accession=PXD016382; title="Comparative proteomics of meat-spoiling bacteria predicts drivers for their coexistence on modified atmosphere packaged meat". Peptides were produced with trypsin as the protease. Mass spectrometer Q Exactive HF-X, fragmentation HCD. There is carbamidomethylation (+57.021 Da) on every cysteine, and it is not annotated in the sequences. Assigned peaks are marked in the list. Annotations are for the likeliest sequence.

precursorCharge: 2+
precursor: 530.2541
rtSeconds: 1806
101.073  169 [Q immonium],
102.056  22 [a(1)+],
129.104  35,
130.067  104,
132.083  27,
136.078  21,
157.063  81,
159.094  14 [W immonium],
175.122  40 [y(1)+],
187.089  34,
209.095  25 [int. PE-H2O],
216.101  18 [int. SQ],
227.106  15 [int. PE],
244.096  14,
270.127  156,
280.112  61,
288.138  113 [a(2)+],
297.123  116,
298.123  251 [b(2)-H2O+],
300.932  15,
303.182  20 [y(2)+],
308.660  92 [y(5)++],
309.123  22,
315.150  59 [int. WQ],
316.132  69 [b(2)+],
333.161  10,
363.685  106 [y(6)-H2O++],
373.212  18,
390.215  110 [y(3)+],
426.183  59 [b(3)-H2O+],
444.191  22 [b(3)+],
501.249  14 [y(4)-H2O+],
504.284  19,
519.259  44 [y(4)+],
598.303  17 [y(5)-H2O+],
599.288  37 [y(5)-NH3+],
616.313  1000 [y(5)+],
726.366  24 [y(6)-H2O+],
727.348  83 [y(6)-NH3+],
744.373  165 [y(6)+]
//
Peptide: EWQPESQR, probability 99%
Mods: none
Elemental formula: C45H66N14O16
Calculated monoisotopic mass: 1058.4781 Da
Mass error: +14.6 ppm
Explained intensity: 78%
Bonds covered: 6 of 7
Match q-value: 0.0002
Source protein: Ribonucleoside-diphosphate reductase (nrdE, A0AAW9JVT6)
Protein positions: 539-546
Organism: Carnobacterium maltaromaticum
Stretches of unproven order: E1-W2